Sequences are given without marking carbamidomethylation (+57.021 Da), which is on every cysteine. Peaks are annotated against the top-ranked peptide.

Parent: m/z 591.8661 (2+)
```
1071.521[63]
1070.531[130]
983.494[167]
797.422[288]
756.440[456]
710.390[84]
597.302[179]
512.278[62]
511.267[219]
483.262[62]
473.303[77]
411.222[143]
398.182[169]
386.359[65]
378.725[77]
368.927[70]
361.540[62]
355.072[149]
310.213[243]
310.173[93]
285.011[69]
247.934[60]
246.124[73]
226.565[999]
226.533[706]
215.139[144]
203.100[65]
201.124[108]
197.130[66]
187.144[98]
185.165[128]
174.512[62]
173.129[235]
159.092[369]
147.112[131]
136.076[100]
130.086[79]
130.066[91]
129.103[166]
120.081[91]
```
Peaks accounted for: 147.112: y1; 473.303: y4; 756.440: y6; 378.725: y6^2; 215.139: b2; 129.103: y1-18; 130.086: y1-17; 197.130: b2-18; 310.213: b3-18; 187.144: a2; 398.182: internal-PWN; 511.267: internal-PWNI; 159.092: W immonium
Best match: LTIVPWNIVK (probable)
Modifications: none | Error: +0.4 ppm | Bonds covered: 4 of 9 | Protein: Mannosyltransferase (DAEQUDRAFT_659673, A0A165UID0) | Neutral mass: 1181.718 Da | Residues whose order the peaks leave open: L1-T2, I3-V4, P5-W6, N7-V9
Probably co-isolated: LSWSIWTYK (2+), giving 201.124: b2; 411.222: y3; 597.302: y4; 710.390: y5; 797.422: y6; 983.494: y7; 1070.531: y8

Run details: This sample is of Fomitopsis pinicola origin. The peptides come from proteins digested with trypsin. The spectra were recorded on Orbitrap Exploris 480.